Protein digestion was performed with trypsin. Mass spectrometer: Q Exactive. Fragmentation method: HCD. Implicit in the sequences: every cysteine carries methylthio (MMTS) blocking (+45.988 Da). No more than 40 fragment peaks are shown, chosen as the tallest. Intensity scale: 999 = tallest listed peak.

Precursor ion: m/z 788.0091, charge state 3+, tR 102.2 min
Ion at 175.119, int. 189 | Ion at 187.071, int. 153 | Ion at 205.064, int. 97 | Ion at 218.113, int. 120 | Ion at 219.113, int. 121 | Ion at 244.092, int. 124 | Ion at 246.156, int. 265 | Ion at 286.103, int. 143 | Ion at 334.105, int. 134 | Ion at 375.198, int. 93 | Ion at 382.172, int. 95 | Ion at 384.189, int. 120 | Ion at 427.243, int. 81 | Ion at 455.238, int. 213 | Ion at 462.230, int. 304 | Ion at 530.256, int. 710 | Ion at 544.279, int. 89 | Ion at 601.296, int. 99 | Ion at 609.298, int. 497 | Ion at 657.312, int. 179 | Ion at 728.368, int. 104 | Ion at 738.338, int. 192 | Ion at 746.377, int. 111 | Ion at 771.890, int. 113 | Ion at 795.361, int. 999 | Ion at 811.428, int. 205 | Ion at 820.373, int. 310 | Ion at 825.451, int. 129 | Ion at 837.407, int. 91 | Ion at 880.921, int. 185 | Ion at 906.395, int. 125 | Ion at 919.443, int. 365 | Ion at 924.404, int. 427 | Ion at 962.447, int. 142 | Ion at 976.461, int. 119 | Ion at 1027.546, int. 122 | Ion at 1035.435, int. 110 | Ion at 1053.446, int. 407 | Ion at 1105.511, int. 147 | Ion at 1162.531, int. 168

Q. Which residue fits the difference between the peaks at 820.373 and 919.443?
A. The distance between the peaks is 99.070, which fits the residue mass of valine (V), 99.068.

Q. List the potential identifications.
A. AFVHW[Oxidation]YVGEGM[Oxidation]EEGEFSEAR
Estimated probability: 90%
Other contenders: none in contention

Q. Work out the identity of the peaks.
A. {"175.119": "y1", "246.156": "y2", "375.198": "y3", "462.230": "y4", "609.298": "y5", "738.338": "y6", "795.361": "y7", "924.404": "y8", "1053.446": "y9", "219.113": "b2", "455.238": "b4", "657.312": "b5", "820.373": "b6", "919.443": "b7", "976.461": "b8", "1105.511": "b9", "1162.531": "b10", "906.395": "y8-H2O", "1035.435": "y9-H2O", "427.243": "a4", "187.071": "int(GE)", "205.064": "int(GM[Oxidation])", "244.092": "int(GEG)", "334.105": "int(EGM[Oxidation])"}

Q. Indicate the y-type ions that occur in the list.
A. y1, y2, y3, y4, y5, y6, y7, y8 and y9.

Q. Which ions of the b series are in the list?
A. b2, b4, b5, b6, b7, b8, b9 and b10.

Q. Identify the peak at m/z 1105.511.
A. Peak at m/z 1105.511, assigned b9: the first 9 residues (AFVHWYVGE), charge 1+.

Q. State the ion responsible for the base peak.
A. The signal at m/z 795.361 is annotated y7: the last 7 residues (GEFSEAR), charge 1+.